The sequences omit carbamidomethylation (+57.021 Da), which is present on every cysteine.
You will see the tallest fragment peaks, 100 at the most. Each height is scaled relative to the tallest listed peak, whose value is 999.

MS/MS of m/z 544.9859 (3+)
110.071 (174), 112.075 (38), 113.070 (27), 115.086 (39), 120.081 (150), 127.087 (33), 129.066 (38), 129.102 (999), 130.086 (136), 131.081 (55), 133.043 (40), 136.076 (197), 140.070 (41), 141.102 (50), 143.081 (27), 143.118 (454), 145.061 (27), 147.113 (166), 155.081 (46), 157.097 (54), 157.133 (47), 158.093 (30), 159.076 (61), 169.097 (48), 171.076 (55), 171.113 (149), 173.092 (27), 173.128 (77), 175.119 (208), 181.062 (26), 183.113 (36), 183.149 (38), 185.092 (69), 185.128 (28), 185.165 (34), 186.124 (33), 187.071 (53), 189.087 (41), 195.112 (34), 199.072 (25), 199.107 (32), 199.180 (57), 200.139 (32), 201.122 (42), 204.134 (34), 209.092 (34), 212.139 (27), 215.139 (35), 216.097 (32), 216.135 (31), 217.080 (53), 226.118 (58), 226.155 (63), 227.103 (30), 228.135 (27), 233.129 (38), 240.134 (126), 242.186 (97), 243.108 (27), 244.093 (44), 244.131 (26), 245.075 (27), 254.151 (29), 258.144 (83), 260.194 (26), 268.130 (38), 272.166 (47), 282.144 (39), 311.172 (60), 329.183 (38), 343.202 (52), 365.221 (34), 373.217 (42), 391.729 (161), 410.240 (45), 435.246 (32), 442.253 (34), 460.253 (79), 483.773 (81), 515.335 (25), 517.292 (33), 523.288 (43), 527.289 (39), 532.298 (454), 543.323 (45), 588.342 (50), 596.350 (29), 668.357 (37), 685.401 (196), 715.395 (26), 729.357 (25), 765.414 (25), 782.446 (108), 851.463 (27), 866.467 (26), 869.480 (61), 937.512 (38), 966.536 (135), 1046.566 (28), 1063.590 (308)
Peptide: AVSALKPPSPPKSPTR [confident]
Modified residues: none; Chemical formula: C73H125N21O21; Calculated monoisotopic mass: 1631.9359 Da; Bonds covered: 13 of 15; Order not fixed by the main ion series: A1-V2, P14-T15
Labelled peaks: internal-SA-CO 131.08, a2+ 143.12, internal-PS-CO 157.10, internal-AL-CO 157.13, y1-NH3+ 158.09, internal-SA 159.08, b2+ 171.11, y1+ 175.12, internal-PS 185.09, internal-AL 185.13, internal-PP 195.11, internal-PT 199.11, internal-KS 216.14, internal-KP 226.16, b3-H2O+ 240.13, internal-LK 242.19, b3+ 258.14, internal-PPS 282.14, b4-H2O+ 311.17, b4+ 329.18, y6++ 343.20, y3+ 373.22, y7++ 391.73, internal-KPPS 410.24, y8++ 435.25, y4+ 460.25, y9++ 483.77, y10-H2O++ 523.29, y10++ 532.30, y5+ 588.34, y11++ 596.35, y6+ 685.40, y7-NH3+ 765.41, y7+ 782.45, y8-H2O+ 851.46, y8+ 869.48, y9+ 966.54, y10-NH3+ 1046.57, y10+ 1063.59

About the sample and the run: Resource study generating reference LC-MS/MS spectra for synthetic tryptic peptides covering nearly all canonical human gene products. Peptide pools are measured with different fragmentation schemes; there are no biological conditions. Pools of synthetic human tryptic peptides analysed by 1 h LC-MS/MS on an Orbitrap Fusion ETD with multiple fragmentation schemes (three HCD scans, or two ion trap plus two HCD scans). Sample conditions: run type: standard. These are HCD spectra. Origin: chemical peptide synthesis.